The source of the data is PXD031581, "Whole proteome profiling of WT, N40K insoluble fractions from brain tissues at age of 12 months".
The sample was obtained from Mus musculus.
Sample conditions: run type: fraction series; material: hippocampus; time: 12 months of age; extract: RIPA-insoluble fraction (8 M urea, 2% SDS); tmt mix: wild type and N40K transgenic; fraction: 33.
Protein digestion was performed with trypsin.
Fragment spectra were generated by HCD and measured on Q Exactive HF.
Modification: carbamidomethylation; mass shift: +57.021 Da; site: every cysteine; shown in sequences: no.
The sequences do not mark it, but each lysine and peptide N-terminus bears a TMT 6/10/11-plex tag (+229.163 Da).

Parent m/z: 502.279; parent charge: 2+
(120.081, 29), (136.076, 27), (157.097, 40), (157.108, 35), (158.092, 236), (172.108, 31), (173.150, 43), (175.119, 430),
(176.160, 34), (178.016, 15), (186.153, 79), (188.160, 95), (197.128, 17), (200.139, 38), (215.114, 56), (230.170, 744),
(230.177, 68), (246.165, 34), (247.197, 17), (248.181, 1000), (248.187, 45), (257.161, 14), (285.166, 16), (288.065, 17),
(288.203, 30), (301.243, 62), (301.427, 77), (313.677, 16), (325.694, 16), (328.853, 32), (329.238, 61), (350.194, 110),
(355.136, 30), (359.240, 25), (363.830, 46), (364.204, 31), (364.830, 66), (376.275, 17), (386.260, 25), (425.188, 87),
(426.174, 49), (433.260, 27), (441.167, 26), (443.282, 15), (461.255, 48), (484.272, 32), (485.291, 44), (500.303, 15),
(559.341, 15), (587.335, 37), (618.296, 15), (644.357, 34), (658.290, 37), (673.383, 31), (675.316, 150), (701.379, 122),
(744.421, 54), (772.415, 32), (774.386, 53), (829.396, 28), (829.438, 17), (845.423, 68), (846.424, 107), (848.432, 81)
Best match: VGGGSGGAGR (0.99)
Modified residues: only the fixed ones; Theoretical neutral mass: 1002.5409 Da; Matched intensity: 45%; Bonds covered: 9 of 9; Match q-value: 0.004; Protein: Synapsin-1 (Syn1, O88935); Protein's organism: Mus musculus; Cleavage: one end was not made by the enzyme; Order taken from the database: none
Matched peaks: y1-18 157.108, y1-17 158.092, y1 175.119, y2-17 215.114, whole tag 230.170, y3-18 285.166, a1 301.243, b1 329.238, b2 386.260, b3 443.282, b4 500.303, a5 559.341, b5 587.335, y8 618.296, b6 644.357, y9-17 658.290, a7 673.383, y9 675.316, b7 701.379, a8 744.421, b8 772.415, b9 829.438